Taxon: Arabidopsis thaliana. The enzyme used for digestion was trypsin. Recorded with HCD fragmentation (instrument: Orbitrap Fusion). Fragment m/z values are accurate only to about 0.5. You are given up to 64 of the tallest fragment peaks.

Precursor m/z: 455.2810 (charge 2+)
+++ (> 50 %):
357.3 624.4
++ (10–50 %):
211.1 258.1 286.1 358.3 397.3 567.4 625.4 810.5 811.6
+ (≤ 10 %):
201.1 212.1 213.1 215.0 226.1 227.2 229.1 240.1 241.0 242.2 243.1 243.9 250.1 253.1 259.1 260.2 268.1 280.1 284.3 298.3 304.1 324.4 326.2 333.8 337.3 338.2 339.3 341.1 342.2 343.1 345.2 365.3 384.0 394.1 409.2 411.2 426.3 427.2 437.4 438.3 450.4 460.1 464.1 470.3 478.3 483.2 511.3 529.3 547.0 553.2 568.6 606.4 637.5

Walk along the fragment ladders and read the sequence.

Neutral precursor mass: 908.547 Da, from m/z 455.2810 at charge 2+.

y series | from C-terminus | start H2O + H+ (19.018):
y2 260.2: +241.2 = tentatively K/Q + L/I, order unknown
y3 357.3: +97.1 = P
y4 470.3: +113.0 = L/I
y5 567.4: +97.1 = P
y6 624.4: +57.0 = G
y7 810.5: +186.1 = W
Delta mass, final y ion to intact peptide (MH+): 99.1 = V

b ions: N-terminus first, starting mass one proton (1.007):
b2 286.1: +285.1 = tentatively E + R, or V + W, order unknown
b(n) 553.2: +267.1 = an unassigned stretch
Step from the final b ion to the whole peptide (MH+ - H2O): 338.3 = an unassigned stretch

From these steps alone: VWGPLP<241.2>. Read L as L or I.

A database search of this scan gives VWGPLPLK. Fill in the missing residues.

- LK: calculated 241.179, observed 241.2
Whole peptide: calculated 908.548 Da, measured 908.547.

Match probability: 99%
What each peak is:
- y2, 260.2
- y3, 357.3
- y4, 470.3
- y5, 567.4
- y6, 624.4
- y7, 810.5
- b2, 286.1
- b5, 553.2
- y3-H2O, 339.3
- b2-H2O, 268.1
- a2, 258.1
- y3 13C, 358.3
- y6 13C, 625.4